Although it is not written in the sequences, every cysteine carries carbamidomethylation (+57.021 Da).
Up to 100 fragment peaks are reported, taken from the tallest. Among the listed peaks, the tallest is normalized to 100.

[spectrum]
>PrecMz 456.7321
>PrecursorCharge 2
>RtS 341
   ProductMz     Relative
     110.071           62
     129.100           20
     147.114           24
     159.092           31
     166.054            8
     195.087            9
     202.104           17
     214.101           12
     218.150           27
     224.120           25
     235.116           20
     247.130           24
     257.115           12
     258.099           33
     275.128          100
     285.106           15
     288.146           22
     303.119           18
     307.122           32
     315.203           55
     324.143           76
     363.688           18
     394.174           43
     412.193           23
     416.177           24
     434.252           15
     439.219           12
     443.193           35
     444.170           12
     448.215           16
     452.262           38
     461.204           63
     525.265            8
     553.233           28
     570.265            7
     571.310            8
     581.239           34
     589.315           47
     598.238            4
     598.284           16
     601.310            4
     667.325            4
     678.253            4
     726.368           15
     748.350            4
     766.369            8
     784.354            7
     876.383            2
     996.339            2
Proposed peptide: WHHHPAK
P(correct): 99%
PTMs: none | Chemical formula: C43H57N15O8 | Cleavages seen: 6 of 6 | Source protein: Beta-hexosaminidase (HEXB, G1SNQ8) | Position in protein: 86-92 | Species: Oryctolagus cuniculus | Neutral mass: 911.450 Da | Order not shown by the fragments: none
Peak assignments: y1+ (147.114), y2+ (218.150), y3+ (315.203), y4+ (452.262), y5+ (589.315), y6+ (726.368), y6++ (363.688), b2+ (324.143), b3+ (461.204), y4-H2O+ (434.252), b3-H2O+ (443.193), b6-H2O+ (748.350), p-NH3++ (448.215), H immonium (110.071), W immonium (159.092)

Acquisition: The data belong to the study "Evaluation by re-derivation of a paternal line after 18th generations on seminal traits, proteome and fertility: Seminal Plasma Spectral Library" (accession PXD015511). Sampled organism(s): Oryctolagus cuniculus. Conditions of this sample: strain: paternal line R; material: seminal plasma; extract: 1D SDS-PAGE gel slices, in-gel trypsin digest. Digestion was done with trypsin. Acquisition instrument: TripleTOF 5600.